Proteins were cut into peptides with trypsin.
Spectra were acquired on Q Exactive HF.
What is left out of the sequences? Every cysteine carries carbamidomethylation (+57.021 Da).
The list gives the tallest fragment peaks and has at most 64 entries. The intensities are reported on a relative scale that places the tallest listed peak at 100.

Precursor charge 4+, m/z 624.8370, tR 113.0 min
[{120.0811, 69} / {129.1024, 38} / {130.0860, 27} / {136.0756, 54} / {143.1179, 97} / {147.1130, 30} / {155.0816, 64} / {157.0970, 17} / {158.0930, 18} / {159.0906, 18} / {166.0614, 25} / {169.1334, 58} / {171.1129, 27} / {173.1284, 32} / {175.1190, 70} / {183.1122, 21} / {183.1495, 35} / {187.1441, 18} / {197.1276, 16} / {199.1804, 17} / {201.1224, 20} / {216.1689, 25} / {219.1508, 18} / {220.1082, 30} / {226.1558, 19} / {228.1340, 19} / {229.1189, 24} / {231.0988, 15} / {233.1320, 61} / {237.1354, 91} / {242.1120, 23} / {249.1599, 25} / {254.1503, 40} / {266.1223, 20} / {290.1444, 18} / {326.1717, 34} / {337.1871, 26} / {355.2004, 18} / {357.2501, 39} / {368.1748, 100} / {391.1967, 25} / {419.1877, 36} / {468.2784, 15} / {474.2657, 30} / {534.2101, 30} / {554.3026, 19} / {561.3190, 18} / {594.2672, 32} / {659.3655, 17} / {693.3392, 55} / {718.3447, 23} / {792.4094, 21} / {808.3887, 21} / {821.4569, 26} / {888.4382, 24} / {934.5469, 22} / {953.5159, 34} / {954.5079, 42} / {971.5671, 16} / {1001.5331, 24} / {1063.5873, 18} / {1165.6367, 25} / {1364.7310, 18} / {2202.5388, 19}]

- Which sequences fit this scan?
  {"VHMPEVVSPGVTVTELAHQQPIK": 0.99}

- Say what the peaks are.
  147.1130 = y1; 357.2501 = y3; 821.4569 = y7; 934.5469 = y8; 1063.5873 = y9; 355.2004 = y9^3; 237.1354 = b2; 368.1748 = b3; 594.2672 = b5; 693.3392 = b6; 792.4094 = b7; 129.1024 = y1-18; 130.0860 = y1-17; 468.2784 = y4-17; 242.1120 = internal SPG; 254.1503 = internal PGV; 326.1717 = internal PEV

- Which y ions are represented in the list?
  y1, y3, y7, y8 and y9.

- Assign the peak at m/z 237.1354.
  mz=237.1354; ion=b2; description=the first 2 residues (VH), charge 1+

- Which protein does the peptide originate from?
  Class B acid phosphatase (aphA, B4ET41, Proteus mirabilis), residues 25 to 47.